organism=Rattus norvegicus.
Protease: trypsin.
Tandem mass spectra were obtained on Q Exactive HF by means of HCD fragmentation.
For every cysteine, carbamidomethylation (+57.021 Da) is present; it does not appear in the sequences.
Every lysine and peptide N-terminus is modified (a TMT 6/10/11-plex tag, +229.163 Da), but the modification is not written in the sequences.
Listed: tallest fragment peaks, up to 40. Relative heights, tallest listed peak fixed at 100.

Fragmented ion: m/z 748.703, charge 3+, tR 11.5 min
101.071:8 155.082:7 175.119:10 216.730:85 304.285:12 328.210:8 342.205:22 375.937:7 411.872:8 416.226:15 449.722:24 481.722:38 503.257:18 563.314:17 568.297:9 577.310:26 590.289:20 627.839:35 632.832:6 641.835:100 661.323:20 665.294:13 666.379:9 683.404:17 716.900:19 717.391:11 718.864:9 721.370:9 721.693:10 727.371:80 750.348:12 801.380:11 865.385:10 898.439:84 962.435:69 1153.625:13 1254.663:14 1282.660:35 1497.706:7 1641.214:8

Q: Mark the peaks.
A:
Q immonium: 101.071
int PG: 155.082
y1: 175.119
b4^2: 342.205
y4: 416.226
y10-CH4SO^2: 449.722
y10^2: 481.722
y5: 503.257
b9^2: 577.310
y6: 590.289
b10-H2O^2: 632.832
b10^2: 641.835
y7: 661.323
b4-NH3: 666.379
b4: 683.404
b12^2: 718.864
parent-CH4SO^3: 727.371
y9-CH4SO: 801.380
y9: 865.385
y10-CH4SO: 898.439
y10: 962.435
b9: 1153.625
a10: 1254.663
b10: 1282.660

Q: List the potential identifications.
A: RPAEPGTSQEPGM(ox)ASSPSGR, probability 90% / RPAEPGTSQEP(ox)GMASSPSGR, probability 10%
Localization is not certain.

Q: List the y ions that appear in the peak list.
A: y1, y4, y5, y6, y7, y9 and y10.

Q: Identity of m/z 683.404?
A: That peak, m/z 683.404, is b4: the first 4 residues (RPAE), charge 1+.

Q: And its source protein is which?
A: ATP-binding cassette sub-family A member 2 (Abca2, Q9ESR9), residues 1223 to 1242.

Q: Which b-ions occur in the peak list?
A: b4, b9, b10 and b12.